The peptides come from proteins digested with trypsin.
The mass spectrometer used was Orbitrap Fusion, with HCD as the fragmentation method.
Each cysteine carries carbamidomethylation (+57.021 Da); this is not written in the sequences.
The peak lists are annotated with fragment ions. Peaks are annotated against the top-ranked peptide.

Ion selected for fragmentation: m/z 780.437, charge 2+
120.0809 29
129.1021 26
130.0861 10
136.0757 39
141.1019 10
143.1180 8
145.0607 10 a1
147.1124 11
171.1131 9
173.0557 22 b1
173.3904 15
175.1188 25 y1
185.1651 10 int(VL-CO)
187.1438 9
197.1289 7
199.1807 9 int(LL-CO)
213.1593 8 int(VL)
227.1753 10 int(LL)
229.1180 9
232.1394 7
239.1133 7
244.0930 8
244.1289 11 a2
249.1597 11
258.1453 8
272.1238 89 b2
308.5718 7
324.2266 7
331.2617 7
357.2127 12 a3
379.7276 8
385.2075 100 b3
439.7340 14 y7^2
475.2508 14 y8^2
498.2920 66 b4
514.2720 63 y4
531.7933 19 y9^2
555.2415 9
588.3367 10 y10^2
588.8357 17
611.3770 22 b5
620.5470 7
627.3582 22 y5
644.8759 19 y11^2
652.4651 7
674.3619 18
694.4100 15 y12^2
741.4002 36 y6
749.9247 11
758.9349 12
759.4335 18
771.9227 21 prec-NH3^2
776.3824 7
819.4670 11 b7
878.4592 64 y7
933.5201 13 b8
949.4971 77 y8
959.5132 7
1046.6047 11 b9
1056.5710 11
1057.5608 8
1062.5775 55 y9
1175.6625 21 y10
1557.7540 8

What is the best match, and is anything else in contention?
[Carbamyl]-EVLLLAHNLPQNR, very likely, 90%

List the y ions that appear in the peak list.
y1, y4, y5, y6, y7, y8, y9, y10, y11 and y12.

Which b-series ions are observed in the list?
b1, b2, b3, b4, b5, b7, b8 and b9.

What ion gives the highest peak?
The ion observed at m/z 385.2075 is b3. It represents the first 3 residues (EVL), charge 1+.

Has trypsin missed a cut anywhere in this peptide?
Zero missed sites.